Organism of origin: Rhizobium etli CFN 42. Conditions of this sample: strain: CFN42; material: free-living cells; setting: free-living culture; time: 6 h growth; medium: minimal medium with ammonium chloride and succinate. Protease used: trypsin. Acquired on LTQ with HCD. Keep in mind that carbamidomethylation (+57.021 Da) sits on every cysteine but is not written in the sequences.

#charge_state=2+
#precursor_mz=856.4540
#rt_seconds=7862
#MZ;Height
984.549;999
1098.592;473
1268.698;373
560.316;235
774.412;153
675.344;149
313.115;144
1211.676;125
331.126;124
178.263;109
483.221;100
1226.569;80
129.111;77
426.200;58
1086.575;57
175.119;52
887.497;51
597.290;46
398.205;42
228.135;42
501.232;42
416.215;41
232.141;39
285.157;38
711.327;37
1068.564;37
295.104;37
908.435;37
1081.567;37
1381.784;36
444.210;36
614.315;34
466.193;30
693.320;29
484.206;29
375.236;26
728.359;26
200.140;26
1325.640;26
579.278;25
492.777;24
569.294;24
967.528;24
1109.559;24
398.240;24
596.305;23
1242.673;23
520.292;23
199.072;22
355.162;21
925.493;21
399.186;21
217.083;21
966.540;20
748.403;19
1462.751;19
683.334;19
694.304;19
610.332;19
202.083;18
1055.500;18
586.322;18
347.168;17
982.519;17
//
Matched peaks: y1 +R = 175.119 | y3 +SL = 375.236 | y5 +GQ = 560.316 | y6 +D = 675.344 | y7 +V = 774.412 | y8 +I = 887.497 | y9 +P = 984.549 | y9++ = 492.777 | y10 +N = 1098.592 | y11 +L = 1211.676 | y12 +G = 1268.698 | y13 +L = 1381.784 | b2 +ES = 217.083 | b3 +N = 331.126 | b4 +L = 444.210 | b5 +G = 501.232 | b6 +L = 614.315 | b7 +N = 728.359 | y9-H2O = 966.540 | y9-NH3 = 967.528 | y10-NH3 = 1081.567 | b2-H2O = 199.072 | b3-H2O = 313.115 | b4-H2O = 426.200 | b5-H2O = 483.221 | b5-NH3 = 484.206 | b6-H2O = 596.305 | b6-NH3 = 597.290 | b7-NH3 = 711.327 | a4 = 416.215 | a6 = 586.322 | int NL-CO = 200.140 | int SN = 202.083 | int NL = 228.135 | int NLG = 285.157 | int NLGL = 398.240
Peptide call: ESNLGLNPIVDGQSLR
Match confidence: confident
Error: +2.0 ppm; Bond coverage: 12 of 15; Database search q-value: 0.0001; Order taken from the database: E1-S2, G12-Q13, S14-L15